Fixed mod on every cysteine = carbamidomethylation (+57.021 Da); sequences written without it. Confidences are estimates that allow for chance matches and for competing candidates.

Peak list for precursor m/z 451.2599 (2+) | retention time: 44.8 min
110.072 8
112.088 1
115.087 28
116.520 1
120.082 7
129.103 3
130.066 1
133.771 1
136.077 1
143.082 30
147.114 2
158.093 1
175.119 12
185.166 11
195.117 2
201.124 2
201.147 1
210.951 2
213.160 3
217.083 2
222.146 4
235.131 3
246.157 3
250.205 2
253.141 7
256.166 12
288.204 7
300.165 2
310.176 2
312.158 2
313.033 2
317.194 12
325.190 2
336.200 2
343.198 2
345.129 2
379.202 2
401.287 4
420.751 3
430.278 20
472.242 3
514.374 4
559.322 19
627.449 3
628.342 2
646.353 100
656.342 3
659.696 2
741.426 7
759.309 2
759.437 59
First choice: [Carbamyl]-VLSELAAR (0.99)
Chemical formula: C38H68N12O13
Precursor error: +2.6 ppm
Share of listed intensity explained: 77%
Cleavages seen: 7 of 7
Source protein: Uncharacterized protein CXorf38 (CXorf38, Q8TB03)
Location: 2-9
Protein's organism: Homo sapiens
Order not fixed by the main ion series: none
Ions assigned: {"175.12": "y(1)", "246.16": "y(2)", "317.19": "y(3)", "430.28": "y(4)", "559.32": "y(5)", "646.35": "y(6)", "759.44": "y(7)", "143.08": "b(1)", "256.17": "b(2)", "343.20": "b(3)", "472.24": "b(4)", "158.09": "y(1)-NH3", "300.17": "y(3)-NH3", "628.34": "y(6)-H2O", "741.43": "y(7)-H2O", "325.19": "b(3)-H2O", "115.09": "a(1)", "201.12": "int(LS)", "217.08": "int(SE)", "112.09": "imm. R-NH3"}

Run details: The sample was taken from Homo sapiens. Proteolytic enzyme: trypsin. MS/MS fragmentation: HCD.